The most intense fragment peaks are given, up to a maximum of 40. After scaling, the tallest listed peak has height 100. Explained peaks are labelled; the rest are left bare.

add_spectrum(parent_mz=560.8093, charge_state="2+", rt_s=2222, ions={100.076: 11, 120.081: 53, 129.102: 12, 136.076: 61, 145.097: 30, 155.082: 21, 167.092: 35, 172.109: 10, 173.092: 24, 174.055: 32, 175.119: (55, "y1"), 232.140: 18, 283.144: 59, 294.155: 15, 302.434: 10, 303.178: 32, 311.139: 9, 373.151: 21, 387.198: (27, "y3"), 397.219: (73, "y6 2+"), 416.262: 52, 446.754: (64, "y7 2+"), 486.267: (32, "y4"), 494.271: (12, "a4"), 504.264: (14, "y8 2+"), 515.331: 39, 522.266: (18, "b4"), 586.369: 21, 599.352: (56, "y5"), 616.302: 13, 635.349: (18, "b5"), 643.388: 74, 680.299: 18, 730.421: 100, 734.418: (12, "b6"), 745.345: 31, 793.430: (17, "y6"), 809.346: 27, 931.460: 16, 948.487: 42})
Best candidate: IDVH[+57.0215]LVPDR
Match confidence: fairly high, 90%
Not ruled out: -
Modifications: carbamidomethylation on H4 | Formula: C49H81N15O15 | Monoisotopic mass: 1119.6037 Da | Mass error: +0.3 ppm | Backbone bonds with an ion: 7 of 8 | Protein match: Complement factor H (CFH, P08603) | Species: Homo sapiens | Neutral mass: 1119.604 Da | Residues whose order the peaks leave open: P7-D8

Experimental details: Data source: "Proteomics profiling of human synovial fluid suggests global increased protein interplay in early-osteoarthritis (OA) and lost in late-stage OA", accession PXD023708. Sample species: Homo sapiens. Hyaluronidase treatment, MARS Hu7 depletion, reduction/alkylation, ethanol precipitation, trypsin digestion, 30 kDa filter and C18 cleanup, iRT spike-in; EASY-nLC 1000 nano C18 125 min gradient on Q Exactive HF-X, DIA and DDA. Conditions of this sample: material: synovial fluid; clinical group: knee osteoarthritis. Peptides were generated by digestion with trypsin. Fragment spectra were generated by HCD and measured on Q Exactive HF-X.